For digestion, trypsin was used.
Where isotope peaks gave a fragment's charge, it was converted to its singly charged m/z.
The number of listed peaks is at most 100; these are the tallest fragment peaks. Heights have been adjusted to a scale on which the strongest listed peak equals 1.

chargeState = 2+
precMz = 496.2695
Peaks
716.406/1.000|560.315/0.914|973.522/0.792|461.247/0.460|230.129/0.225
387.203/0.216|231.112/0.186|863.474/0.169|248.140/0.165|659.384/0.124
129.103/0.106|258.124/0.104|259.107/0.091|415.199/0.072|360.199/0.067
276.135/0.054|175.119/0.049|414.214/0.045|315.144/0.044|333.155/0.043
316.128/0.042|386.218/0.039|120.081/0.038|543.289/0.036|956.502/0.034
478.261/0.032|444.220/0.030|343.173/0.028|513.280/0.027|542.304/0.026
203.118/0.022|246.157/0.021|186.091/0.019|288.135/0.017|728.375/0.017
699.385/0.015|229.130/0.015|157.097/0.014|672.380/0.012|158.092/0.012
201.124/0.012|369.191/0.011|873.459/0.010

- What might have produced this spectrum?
  QFGVVTNAR 0.99

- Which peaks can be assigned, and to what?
  716.406 is y7+, 560.315 is y5+, 461.247 is y4+, 863.474 is y8+, 248.140 is a2+, 659.384 is y6+, 129.103 is int GV-CO, 258.124 is b2-H2O+, 259.107 is b2-NH3+, 415.199 is b4-NH3+, 360.199 is y3+, 276.135 is b2+, 175.119 is y1+, 414.214 is b4-H2O+, 315.144 is b3-H2O+, 333.155 is b3+, 316.128 is b3-NH3+, 120.081 is F immonium, 543.289 is y5-NH3+, 444.220 is y4-NH3+, 343.173 is y3-NH3+, 513.280 is b5-H2O+, 542.304 is y5-H2O+, 246.157 is y2+, 728.375 is b7-H2O+, 699.385 is y7-NH3+, 229.130 is y2-NH3+, 157.097 is int GV, 158.092 is y1-NH3+, 201.124 is int VT